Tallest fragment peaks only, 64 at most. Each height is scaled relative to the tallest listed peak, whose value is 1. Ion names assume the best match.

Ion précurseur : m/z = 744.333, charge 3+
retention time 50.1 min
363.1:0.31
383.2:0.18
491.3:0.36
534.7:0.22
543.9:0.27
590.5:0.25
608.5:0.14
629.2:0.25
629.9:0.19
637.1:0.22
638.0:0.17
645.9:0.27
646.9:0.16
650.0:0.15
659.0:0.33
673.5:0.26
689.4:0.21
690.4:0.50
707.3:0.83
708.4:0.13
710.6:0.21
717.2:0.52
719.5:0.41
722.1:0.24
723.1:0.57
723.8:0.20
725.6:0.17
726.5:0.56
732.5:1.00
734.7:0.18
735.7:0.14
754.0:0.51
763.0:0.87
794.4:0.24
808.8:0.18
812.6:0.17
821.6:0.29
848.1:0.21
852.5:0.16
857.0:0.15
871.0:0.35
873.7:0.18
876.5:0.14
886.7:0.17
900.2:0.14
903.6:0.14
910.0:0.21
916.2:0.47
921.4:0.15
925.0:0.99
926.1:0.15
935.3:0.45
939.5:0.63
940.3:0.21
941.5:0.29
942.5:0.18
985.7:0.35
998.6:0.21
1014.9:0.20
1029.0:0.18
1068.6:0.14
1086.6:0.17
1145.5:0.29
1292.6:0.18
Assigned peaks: 363.1 -> y3 +TSR; 491.3 -> y4 +Q; 590.5 -> y5 +V; 852.5 -> y7 +DM(+15.99); 939.5 -> y8 +S; 543.9 -> y9^2 +M(+15.99); 645.9 -> y11^2 +GF; 719.5 -> y12^2 +F; 763.0 -> y13^2 +S; 848.1 -> y15^2 +GI; 876.5 -> y16^2 +G; 925.0 -> y17^2 +P; 383.2 -> b4; 707.3 -> b8; 794.4 -> b9 +S; 941.5 -> b10 +F; 998.6 -> b11 +G; 1145.5 -> b12 +F; 1292.6 -> b13 +M(+15.99); 690.4 -> b14^2 +S; 821.6 -> b16^2 +DM(+15.99); 871.0 -> b17^2 +V; 935.3 -> b18^2 +Q; 985.7 -> b19^2 +T; 1029.0 -> b20^2 +S; 921.4 -> y8-18; 689.4 -> b8-18; 812.6 -> b16-18^2; 708.4 -> b8 M+1; 940.3 -> y8 M+1; 942.5 -> b10 M+1
Plausible peptides:
#1 GPNNPGGISFGFM(+15.99)SDM(+15.99)VQTSR (prob. 99%)
Calculated mass: 2229.9783 Da
Bonds covered: 15 of 20
Precursor neutral mass: 2229.977 Da
Order not shown by the fragments: G1-N4, G7-I8, D15-M16

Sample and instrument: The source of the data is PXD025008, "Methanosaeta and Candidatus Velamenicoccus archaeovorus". Metaproteomics of a methanogenic limonene-degrading enrichment culture containing Methanosaeta and the Omnitrophica (OP3) epibiont Candidatus Velamenicoccus archaeovorus, to study its predatory metabolism. Two replicate cultures were split by differential centrifugation into three cell fractions (10kS cells, 100S aggregates, 100S cells), each separated by SDS-PAGE into 10 gel slices. Experimental condition: run type: fraction series; organism: Methanosaeta and Candidatus Velamenicoccus archaeovorus (enrichment culture); material: cells; medium: methanogenic medium with limonene as carbon source; extract: 10 000 S pellet (10kS cells); fraction: gel slice 04. Digestion: trypsin. The spectra come from LTQ Orbitrap Velos, and fragmentation was by CID. Expect fragment mass errors of up to 0.5 m/z.